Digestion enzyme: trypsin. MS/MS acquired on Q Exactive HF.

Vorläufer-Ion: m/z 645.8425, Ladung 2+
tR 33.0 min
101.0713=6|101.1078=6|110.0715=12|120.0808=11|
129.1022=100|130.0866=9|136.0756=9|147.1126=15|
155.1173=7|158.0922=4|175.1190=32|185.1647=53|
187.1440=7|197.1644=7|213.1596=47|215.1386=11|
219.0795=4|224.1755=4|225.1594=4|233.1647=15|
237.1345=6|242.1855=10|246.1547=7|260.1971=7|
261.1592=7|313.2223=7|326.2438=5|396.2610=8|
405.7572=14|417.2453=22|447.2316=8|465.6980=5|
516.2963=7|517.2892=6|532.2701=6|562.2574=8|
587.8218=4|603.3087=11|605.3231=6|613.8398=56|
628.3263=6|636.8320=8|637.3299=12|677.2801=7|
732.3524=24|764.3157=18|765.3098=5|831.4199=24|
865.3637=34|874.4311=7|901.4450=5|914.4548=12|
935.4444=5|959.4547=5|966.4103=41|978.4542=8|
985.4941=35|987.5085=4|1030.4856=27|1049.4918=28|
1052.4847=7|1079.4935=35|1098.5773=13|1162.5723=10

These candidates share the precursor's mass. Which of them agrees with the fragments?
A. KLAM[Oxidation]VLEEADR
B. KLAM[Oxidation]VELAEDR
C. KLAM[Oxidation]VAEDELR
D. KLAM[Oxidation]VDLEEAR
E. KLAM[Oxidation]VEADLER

E
Matched b and y ions per candidate: 8 for A, 9 for B, 11 for C, 9 for D and 13 for E.

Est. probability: 99%
What each peak is:
175.1190: y1
417.2453: y3
532.2701: y4
603.3087: y5
732.3524: y6
831.4199: y7
978.4542: y8
1049.4918: y9
1162.5723: y10
242.1855: b2
313.2223: b3
874.4311: b8
987.5085: b9
158.0922: y1-NH3
914.4548: y8-CH4SO
985.4941: y9-CH4SO
1098.5773: y10-CH4SO
224.1755: b2-H2O
225.1594: b2-NH3
396.2610: b4-CH4SO
101.1078: a1
613.8398: p-CH4SO²⁺
636.8320: p-H2O²⁺
637.3299: p-NH3²⁺